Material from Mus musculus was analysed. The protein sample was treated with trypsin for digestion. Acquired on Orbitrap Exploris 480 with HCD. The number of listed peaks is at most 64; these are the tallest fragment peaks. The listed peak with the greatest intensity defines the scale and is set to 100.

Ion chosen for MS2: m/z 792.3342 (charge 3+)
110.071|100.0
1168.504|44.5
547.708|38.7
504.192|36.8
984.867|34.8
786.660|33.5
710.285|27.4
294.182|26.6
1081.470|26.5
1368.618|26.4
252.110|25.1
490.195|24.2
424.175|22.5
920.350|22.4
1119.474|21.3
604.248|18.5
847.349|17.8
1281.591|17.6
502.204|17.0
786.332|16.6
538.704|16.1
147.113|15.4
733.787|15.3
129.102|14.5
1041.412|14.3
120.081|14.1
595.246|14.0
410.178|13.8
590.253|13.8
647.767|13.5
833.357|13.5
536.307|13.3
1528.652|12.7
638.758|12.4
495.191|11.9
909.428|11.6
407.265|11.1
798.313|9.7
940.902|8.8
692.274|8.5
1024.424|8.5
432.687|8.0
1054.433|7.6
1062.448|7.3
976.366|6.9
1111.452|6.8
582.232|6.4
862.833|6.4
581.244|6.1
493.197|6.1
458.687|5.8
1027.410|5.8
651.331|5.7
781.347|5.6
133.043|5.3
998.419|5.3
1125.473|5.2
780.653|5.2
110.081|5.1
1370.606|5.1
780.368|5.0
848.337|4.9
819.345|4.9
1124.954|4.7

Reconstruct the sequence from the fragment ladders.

The precursor m/z of 792.3342 at charge 3+ translates to a neutral mass of 2373.981 Da.

y ladder from the C-terminus, baseline water + proton = 19.018:
y1 147.113: +128.095 = K
y2 294.182: +147.069 = F
y3 407.265: +113.083 = L/I
y4 536.307: +129.042 = E
y5 651.331: +115.024 = D
y7 909.428: +258.097 = perhaps E + E
y9 1081.470: +172.042 = possibly D + G
y10 1168.504: +87.034 = S
y11 1281.591: +113.087 = L/I
y12 1368.618: +87.027 = S
y13 1528.652: +160.034 = C(+57.02)
What is left from the last y ion to MH+: 846.34 = unidentified residues

b ladder, read from the N-terminal end, beginning with a proton (1.007):
b2 252.110: +251.103 = possibly H + N
b4 495.191: +243.081 = possibly D + Q, or E + N, or G + W
b5 582.232: +87.041 = S
b6 710.285: +128.053 = Q
b7 847.349: +137.064 = H

The steps fix <251.103><243.081>SQHC[Carbamidomethyl]SLS<172.042><258.097>DELFK, where a mass stands for residues that they leave open. L stands for leucine or isoleucine, which have the same mass.

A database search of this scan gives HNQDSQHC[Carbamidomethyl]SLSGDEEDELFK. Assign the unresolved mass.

251.103 = HN (calculated 251.102)
243.081 = QD (calculated 243.086)
172.042 = GD (calculated 172.048)
258.097 = EE (calculated 258.085)
The peptide's calculated mass is 2373.977 Da.

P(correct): 0.99
What each peak is: 110.071 = imm. H, 1168.504 = y10, 547.708 = b9++, 504.192 = b8++, 984.867 = b17++, 786.660 = prec-NH3+++, 710.285 = b6, 294.182 = y2, 1081.470 = y9, 1368.618 = y12, 252.110 = b2, 424.175 = b7++, 920.350 = b16++, 1119.474 = y19++, 604.248 = b10++, 847.349 = b7, 1281.591 = y11, 786.332 = prec-H2O+++, 538.704 = b9-H2O++, 147.113 = y1, 733.787 = b13++, 129.102 = y1-H2O, 1041.412 = b18++, 120.081 = imm. F, 595.246 = b10-H2O++, 647.767 = b11++, 833.357 = y14++, 536.307 = y4, 1528.652 = y13, 638.758 = b11-H2O++, 495.191 = b4, 909.428 = y7, 407.265 = y3, 798.313 = b14++, 940.902 = y16++, 692.274 = b6-H2O, 1062.448 = y18++, 976.366 = b17-NH3++, 582.232 = b5, 862.833 = b15++, 651.331 = y5, 133.043 = imm. C(cam), 998.419 = y17++, 819.345 = a7